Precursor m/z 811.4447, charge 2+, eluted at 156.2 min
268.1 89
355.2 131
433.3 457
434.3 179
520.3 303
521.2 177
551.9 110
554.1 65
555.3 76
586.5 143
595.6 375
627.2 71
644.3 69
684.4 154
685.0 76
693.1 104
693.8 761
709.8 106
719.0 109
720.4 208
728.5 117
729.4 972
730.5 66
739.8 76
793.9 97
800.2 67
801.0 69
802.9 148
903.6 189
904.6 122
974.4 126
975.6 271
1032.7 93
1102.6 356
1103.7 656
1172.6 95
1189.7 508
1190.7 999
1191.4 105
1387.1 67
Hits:
* [TMT6plex]-VGQIFEAGASPVAF, probability 0.85
Modified residues: a TMT 6/10/11-plex tag on the N-terminus; Calculated monoisotopic mass: 1620.8714 Da; Share of listed intensity explained: 27%; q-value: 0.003; Taxon: Paratrimastix pyriformis; Specificity: one end was not made by the enzyme
Explained peaks: 1189.7 is b10, 433.3 is y4, 1102.6 is b9, 520.3 is y5, 903.6 is b6, 434.3 is y4 isotope, 974.4 is b7, 904.6 is b6 isotope, 1172.6 is b10-NH3, 627.2 is b4

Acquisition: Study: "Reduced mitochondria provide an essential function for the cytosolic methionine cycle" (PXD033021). The material is from Paratrimastix pyriformis. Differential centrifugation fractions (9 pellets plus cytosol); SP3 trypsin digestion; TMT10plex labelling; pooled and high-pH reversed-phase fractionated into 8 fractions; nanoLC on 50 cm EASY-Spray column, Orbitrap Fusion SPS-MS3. Sample details: material: cells; tmt channels: differential centrifugation subcellular fractions (LOPIT). Protease for the digest: trypsin. Mass spectrometer Orbitrap Fusion, fragmentation CID. Fragment m/z values are accurate only to about 0.5.